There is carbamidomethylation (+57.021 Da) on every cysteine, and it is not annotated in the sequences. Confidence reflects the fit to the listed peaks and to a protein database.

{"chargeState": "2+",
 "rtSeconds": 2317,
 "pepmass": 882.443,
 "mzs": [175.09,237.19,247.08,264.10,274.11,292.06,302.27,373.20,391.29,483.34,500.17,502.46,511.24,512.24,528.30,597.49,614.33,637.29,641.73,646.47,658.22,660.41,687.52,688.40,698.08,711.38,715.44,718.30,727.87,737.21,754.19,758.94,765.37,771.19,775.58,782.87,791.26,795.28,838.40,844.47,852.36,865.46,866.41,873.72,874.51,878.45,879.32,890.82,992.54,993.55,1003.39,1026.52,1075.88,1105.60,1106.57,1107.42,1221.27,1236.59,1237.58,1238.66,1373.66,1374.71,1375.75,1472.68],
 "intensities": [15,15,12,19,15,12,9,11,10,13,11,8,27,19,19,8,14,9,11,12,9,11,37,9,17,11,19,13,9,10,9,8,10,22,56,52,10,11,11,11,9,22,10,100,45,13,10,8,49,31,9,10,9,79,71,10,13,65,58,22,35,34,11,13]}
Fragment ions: 175.09 y1 | 878.45 y8 | 992.54 y9 | 1105.60 y10 | 1236.59 y11 | 1373.66 y12 | 687.52 y12++ | 1472.68 y13 | 292.06 b2 | 391.29 b3 | 528.30 b4 | 274.11 b2-H2O | 373.20 b3-H2O | 511.24 b4-NH3 | 264.10 a2 | 500.17 a4 | 873.72 p-H2O++ | 993.55 y9 isotope | 1237.58 y11 isotope | 1374.71 y12 isotope
Ranked matches:
1. QYVHMLNSTLTATER	secure, 99%
PTMs: none | Elemental formula: C75H122N22O25S | Calculated monoisotopic mass: 1762.8672 Da | Bond coverage: 7 of 14 | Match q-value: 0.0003 | Observed mass: 1762.871 Da | Stretches of unproven order: Q1-Y2, S8-E14

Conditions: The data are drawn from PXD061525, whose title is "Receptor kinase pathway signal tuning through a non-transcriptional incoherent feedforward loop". The sample was taken from Arabidopsis thaliana. Anti-GFP immunoprecipitation of MAKR5-GFP, SDS-PAGE, in-gel trypsin digestion (5 lane slices for shotgun, or MAKR5 band for phospho analysis); nano-LC C18 on an Orbitrap Fusion, DDA top speed, HCD, ion-trap MS2. Experimental condition: treatment: CLE45 peptide; material: roots; dose: 20 nM; time: 3 h treatment; extract: anti-GFP immunoprecipitate, gel lane 15-250 kDa. The enzyme used for digestion was trypsin. Spectra were acquired on Orbitrap Fusion. MS2 resolution: low (0.5 m/z tolerance).